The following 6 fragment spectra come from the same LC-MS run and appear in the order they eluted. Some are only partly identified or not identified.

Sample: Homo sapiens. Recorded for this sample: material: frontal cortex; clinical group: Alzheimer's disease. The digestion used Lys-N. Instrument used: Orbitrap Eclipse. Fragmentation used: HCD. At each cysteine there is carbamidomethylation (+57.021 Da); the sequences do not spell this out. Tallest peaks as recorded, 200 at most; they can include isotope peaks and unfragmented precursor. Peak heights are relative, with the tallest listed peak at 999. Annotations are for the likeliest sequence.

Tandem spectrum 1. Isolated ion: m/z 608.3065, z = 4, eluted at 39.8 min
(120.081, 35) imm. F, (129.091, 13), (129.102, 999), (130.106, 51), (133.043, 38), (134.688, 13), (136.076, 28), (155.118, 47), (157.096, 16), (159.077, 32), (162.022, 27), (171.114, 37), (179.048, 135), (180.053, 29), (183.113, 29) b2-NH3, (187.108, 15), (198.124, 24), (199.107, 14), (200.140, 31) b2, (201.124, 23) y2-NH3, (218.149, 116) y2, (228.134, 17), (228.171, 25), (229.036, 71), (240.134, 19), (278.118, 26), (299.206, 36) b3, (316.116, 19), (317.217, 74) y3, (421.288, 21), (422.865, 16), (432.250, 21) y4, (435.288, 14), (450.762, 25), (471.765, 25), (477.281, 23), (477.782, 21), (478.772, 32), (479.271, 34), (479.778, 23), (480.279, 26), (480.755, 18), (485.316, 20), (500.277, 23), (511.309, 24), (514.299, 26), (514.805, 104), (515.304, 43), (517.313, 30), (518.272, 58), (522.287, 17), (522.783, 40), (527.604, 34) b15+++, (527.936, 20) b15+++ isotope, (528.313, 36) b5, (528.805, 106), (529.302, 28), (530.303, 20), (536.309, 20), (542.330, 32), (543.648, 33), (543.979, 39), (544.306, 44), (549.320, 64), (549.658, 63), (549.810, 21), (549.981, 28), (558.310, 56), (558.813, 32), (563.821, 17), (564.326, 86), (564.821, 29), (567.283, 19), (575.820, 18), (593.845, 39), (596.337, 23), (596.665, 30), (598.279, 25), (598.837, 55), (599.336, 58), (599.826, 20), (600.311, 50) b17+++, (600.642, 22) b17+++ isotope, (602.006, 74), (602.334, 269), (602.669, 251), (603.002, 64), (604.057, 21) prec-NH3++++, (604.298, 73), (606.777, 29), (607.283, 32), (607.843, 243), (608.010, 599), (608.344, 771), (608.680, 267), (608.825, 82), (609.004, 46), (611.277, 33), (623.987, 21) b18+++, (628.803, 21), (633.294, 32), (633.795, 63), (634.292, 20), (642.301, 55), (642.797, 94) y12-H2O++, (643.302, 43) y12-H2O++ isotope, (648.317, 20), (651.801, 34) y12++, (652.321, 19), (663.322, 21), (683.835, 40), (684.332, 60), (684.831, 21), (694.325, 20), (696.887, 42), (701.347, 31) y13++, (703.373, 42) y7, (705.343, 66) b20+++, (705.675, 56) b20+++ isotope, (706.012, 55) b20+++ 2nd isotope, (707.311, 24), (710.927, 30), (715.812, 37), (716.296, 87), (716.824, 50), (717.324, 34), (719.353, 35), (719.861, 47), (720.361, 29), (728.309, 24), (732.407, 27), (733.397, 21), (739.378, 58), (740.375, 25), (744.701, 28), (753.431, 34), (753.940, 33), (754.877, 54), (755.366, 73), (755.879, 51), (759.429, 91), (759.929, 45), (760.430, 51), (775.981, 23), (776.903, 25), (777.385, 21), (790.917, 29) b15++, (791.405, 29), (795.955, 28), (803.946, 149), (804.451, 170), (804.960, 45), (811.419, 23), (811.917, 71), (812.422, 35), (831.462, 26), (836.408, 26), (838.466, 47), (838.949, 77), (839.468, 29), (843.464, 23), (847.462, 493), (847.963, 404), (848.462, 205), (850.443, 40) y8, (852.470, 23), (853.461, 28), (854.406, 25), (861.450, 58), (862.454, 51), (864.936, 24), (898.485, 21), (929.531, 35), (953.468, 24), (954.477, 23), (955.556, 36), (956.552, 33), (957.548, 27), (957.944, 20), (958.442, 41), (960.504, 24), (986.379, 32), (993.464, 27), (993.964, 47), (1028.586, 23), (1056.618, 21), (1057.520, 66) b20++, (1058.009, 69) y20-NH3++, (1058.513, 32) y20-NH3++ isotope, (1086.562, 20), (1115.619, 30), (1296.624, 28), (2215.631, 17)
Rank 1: KAVTQKGNAMVEEGHFAAEDVKA [90%]
Monoisotopic mass: 2429.2009 Da; Error: -1.6 ppm

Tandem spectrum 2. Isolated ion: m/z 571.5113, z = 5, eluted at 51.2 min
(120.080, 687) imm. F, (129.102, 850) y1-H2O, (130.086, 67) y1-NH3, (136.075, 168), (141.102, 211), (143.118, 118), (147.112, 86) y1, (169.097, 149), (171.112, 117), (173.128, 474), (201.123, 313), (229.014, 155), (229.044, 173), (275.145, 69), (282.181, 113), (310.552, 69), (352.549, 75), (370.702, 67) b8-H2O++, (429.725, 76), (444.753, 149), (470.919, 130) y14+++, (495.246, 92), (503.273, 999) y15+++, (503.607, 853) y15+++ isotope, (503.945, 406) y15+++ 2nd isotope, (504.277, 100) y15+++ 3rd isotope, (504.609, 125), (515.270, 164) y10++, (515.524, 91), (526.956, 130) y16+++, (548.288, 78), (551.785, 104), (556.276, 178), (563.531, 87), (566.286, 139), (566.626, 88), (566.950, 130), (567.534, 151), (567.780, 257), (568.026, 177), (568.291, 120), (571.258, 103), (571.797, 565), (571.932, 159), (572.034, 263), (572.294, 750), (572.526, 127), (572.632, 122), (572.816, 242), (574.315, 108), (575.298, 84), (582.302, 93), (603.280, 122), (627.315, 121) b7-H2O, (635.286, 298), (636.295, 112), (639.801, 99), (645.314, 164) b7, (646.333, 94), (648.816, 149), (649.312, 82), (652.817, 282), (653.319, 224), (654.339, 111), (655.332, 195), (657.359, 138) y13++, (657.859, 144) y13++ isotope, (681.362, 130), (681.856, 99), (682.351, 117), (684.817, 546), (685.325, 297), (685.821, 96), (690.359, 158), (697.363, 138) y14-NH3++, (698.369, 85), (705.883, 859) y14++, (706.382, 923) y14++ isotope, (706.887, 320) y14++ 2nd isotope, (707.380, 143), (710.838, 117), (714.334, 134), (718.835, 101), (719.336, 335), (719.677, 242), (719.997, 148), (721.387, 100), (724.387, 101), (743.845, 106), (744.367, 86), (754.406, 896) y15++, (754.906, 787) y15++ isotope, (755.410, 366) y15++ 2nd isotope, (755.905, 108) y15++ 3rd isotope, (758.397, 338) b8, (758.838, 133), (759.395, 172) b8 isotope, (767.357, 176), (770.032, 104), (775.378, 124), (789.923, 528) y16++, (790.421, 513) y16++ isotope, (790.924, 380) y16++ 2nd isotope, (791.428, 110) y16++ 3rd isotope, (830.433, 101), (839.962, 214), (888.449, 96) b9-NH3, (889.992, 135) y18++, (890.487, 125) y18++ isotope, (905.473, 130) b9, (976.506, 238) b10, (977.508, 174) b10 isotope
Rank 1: KSSGPTSLFAVTVAPPGARQGQQQAGGKK [90%]
Monoisotopic mass: 2852.5257 Da; Error: -1.9 ppm

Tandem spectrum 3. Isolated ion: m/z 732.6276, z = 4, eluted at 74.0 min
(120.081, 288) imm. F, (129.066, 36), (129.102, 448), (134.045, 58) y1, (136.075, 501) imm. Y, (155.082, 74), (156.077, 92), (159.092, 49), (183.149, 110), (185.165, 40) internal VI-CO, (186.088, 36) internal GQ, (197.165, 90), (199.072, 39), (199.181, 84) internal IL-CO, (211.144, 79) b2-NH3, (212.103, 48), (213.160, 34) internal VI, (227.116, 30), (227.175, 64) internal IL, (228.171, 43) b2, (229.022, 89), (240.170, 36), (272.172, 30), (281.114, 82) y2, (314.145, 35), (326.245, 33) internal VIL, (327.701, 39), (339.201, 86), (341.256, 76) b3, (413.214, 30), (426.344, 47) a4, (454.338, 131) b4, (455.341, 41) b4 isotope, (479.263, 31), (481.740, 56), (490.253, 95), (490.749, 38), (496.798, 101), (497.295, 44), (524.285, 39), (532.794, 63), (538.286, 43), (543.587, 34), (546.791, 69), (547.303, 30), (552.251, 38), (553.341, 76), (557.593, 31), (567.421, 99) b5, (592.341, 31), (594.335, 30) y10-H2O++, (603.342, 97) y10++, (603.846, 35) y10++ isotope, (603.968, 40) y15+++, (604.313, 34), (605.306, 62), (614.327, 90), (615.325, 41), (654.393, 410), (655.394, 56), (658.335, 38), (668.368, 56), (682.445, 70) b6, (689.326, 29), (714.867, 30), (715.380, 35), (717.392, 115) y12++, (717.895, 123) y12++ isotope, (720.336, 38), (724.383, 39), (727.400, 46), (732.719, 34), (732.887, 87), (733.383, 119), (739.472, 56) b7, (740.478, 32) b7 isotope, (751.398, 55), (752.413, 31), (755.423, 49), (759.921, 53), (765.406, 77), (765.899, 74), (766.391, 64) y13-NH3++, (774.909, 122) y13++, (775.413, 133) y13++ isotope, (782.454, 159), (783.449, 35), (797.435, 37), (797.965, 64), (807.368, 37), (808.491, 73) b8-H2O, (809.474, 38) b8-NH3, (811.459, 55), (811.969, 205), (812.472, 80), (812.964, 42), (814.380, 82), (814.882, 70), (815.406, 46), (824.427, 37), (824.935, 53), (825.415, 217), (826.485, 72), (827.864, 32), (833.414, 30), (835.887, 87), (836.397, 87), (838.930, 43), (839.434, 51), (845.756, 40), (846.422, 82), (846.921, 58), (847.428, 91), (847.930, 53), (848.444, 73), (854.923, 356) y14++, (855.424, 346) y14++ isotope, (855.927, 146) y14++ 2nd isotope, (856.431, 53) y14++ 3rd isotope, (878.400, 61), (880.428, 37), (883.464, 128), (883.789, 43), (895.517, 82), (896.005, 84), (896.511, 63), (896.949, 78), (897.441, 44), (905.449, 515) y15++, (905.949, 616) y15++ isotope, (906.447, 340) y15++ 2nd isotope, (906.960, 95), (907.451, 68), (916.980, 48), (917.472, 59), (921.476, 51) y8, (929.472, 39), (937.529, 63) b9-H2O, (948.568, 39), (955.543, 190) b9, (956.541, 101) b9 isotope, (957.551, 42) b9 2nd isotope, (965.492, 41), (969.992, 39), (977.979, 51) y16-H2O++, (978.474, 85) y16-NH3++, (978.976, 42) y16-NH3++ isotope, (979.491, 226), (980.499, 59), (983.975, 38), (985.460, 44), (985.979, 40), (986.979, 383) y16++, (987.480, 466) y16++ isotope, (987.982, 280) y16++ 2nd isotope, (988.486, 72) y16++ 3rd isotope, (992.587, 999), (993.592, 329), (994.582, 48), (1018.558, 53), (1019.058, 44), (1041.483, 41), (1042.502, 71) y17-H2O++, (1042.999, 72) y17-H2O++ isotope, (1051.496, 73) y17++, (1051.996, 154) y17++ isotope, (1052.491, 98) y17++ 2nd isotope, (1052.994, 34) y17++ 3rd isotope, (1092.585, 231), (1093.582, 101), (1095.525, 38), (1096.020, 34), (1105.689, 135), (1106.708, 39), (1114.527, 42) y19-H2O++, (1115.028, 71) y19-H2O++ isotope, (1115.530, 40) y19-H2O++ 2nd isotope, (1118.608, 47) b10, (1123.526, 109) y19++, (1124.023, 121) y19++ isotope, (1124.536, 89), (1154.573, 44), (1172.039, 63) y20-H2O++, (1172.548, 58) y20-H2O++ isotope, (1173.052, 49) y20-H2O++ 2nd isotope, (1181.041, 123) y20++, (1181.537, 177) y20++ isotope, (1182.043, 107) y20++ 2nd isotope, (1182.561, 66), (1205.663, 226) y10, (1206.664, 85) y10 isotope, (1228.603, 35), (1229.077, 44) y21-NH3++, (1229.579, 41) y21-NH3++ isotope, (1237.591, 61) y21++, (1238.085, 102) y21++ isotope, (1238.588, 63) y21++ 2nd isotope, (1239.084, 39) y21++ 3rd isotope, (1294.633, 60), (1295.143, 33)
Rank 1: KVILLDGSEYTCDVEKRSRGQVLFD [99%]
Monoisotopic mass: 2926.4859 Da; Error: -1.6 ppm

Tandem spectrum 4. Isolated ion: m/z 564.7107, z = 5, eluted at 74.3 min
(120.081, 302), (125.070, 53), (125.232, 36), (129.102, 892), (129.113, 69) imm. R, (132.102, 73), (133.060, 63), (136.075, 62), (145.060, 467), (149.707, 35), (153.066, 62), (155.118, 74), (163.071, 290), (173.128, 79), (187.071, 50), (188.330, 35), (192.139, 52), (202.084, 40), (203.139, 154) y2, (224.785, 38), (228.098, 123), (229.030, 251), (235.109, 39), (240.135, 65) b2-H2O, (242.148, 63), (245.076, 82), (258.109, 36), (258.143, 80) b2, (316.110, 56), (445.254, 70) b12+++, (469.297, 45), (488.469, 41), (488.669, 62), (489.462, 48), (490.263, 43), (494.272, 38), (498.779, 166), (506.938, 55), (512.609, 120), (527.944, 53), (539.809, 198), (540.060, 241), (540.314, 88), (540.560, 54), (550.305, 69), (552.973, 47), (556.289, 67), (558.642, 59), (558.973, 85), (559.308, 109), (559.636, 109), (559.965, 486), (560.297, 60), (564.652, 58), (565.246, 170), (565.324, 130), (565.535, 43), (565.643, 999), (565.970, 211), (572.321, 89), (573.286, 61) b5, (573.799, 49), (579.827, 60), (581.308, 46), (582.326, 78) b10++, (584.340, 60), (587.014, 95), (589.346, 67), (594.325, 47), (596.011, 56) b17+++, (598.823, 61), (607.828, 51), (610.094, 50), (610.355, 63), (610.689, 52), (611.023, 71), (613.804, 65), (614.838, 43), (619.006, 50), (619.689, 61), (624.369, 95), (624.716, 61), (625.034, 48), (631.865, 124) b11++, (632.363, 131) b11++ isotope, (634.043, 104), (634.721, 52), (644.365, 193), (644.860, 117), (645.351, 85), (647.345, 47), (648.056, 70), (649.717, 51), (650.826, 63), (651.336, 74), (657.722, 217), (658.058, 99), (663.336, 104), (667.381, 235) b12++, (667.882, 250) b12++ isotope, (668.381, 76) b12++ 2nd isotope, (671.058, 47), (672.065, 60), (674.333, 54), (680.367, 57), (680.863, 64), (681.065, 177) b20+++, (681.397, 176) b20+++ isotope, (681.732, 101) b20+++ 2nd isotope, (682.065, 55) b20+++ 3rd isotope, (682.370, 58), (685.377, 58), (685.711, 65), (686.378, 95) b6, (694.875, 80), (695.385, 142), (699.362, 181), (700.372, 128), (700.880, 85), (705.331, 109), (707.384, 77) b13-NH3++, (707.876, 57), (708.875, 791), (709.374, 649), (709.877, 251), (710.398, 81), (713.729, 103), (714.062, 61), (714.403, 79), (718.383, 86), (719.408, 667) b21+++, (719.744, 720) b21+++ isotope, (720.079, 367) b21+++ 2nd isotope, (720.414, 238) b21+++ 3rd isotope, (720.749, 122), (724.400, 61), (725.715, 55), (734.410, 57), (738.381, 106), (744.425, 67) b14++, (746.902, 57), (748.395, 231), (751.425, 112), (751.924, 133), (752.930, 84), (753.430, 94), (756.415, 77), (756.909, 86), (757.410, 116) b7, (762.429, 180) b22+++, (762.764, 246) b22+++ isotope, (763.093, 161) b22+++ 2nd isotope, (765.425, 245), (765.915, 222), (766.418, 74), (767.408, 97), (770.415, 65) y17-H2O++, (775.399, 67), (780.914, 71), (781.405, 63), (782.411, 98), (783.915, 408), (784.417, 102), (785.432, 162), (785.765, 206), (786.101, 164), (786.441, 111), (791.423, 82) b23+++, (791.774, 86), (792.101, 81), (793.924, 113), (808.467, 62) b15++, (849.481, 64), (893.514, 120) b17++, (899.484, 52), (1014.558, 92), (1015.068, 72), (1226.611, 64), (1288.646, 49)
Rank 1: KELSDIAHRIVAPGKGILAADESTGSIA [99%]
Monoisotopic mass: 2818.5189 Da; Error: -0.6 ppm

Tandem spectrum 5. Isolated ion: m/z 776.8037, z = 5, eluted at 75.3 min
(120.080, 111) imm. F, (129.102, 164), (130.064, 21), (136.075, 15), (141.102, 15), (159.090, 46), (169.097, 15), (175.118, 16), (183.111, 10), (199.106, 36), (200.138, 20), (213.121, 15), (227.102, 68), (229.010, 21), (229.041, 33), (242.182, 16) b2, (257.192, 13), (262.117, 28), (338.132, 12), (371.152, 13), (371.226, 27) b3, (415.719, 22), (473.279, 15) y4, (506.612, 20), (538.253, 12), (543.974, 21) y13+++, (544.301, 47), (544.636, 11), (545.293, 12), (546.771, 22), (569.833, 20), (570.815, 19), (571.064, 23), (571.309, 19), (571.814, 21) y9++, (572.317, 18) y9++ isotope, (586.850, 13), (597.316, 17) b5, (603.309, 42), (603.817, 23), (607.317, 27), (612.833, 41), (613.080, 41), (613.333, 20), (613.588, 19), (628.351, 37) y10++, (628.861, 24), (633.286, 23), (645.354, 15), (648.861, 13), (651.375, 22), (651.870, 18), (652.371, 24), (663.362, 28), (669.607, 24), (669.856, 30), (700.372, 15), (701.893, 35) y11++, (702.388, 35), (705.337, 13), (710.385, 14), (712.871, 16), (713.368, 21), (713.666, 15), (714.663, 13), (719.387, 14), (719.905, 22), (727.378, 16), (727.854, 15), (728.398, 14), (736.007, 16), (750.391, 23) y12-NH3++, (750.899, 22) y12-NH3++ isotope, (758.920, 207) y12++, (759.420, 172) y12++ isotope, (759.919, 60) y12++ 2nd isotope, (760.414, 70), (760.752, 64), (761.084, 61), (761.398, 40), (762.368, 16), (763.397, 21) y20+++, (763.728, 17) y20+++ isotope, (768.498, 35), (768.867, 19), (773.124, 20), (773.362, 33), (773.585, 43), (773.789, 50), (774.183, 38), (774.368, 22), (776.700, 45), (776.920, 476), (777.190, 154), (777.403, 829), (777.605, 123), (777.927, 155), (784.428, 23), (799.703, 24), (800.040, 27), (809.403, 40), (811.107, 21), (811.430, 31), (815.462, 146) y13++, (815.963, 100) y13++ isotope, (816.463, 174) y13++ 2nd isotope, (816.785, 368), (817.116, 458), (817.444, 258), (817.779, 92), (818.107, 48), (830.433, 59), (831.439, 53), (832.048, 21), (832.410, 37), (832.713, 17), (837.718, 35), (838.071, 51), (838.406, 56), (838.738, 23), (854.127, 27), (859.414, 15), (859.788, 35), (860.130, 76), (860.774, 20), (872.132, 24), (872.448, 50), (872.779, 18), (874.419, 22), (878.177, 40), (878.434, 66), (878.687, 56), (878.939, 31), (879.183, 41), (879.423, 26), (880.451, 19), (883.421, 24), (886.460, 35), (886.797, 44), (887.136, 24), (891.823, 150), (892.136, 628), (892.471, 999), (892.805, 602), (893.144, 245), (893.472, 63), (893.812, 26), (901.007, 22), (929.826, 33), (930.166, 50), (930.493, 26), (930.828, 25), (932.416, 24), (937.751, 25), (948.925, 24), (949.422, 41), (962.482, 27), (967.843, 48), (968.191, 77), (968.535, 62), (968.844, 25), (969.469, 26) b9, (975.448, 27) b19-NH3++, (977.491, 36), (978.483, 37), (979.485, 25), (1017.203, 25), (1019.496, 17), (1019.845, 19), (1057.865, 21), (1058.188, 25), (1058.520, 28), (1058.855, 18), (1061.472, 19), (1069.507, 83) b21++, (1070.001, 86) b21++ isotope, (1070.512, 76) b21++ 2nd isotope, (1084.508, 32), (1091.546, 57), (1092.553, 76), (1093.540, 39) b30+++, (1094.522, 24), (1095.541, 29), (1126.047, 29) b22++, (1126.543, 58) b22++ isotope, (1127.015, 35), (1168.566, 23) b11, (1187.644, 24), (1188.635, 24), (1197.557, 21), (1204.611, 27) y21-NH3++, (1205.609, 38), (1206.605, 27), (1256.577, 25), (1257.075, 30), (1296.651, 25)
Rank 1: KIEPELDGSAQVTSHDASTNGLINFIKQQREARVQ [60%]
Likely interfering peptide: KSQSLTNAFNLPEPAPPRPSLSQDEVKAETIRSLR [z=5] - y1 175.118, b5 544.301, b6 645.354, b8 830.433, b9 977.491, b10 1091.546

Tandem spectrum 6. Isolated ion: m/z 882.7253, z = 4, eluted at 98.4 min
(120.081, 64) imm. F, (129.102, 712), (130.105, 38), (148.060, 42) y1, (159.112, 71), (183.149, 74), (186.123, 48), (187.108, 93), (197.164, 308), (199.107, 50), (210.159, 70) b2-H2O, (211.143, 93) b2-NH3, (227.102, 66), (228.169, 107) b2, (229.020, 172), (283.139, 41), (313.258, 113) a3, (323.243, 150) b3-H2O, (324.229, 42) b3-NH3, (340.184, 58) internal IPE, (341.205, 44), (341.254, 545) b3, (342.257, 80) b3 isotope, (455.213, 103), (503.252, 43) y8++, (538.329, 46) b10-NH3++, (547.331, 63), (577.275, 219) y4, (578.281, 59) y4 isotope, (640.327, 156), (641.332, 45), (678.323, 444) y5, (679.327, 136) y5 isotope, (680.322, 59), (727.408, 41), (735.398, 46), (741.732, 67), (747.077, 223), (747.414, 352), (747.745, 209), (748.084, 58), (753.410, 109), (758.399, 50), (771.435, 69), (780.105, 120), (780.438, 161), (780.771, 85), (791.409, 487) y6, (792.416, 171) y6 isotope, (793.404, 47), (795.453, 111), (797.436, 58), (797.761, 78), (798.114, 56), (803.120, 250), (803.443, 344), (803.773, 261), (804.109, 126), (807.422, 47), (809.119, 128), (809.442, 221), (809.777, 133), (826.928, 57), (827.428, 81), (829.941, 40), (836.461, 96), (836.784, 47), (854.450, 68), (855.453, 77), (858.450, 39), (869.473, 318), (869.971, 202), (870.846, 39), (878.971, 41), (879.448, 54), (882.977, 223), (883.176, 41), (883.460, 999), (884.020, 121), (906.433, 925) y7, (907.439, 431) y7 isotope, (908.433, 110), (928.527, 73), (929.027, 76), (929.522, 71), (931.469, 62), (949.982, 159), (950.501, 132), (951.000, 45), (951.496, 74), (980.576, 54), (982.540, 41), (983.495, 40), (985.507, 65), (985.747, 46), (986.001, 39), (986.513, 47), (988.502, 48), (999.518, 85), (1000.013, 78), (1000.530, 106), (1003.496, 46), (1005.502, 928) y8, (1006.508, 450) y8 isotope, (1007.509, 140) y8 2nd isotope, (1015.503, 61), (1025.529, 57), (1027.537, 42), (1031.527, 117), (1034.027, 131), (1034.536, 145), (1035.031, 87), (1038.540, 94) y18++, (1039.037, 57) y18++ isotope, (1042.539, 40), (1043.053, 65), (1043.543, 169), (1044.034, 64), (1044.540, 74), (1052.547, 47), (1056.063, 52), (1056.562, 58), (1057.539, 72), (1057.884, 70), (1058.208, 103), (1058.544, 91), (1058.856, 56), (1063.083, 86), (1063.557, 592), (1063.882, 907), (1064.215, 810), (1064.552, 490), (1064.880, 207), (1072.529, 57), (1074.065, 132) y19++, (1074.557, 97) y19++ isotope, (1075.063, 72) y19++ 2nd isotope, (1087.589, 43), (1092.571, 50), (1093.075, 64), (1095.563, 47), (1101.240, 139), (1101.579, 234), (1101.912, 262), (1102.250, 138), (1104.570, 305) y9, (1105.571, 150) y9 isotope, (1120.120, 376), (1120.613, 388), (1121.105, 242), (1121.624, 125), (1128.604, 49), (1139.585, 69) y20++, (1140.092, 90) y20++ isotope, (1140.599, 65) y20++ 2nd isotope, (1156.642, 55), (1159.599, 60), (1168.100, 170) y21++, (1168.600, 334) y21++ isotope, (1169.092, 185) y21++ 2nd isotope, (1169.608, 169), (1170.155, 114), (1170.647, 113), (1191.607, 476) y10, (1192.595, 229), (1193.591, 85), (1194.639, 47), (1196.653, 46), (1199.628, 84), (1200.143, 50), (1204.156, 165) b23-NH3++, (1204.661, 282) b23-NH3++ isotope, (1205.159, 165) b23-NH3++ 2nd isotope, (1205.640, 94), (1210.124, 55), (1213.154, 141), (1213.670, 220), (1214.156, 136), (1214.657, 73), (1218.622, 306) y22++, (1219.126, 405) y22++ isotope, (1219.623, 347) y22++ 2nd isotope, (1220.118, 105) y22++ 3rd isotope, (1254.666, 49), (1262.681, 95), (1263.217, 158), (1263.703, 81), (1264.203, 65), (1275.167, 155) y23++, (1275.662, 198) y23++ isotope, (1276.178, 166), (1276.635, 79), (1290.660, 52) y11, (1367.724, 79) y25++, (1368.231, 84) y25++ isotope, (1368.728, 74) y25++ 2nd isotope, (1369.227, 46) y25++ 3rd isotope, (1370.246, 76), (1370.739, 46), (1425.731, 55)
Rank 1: KVIPELNGKLTGMAFRVPTANVSVVDLTCRLE [90%]
Monoisotopic mass: 3526.9004 Da; Error: -8.0 ppm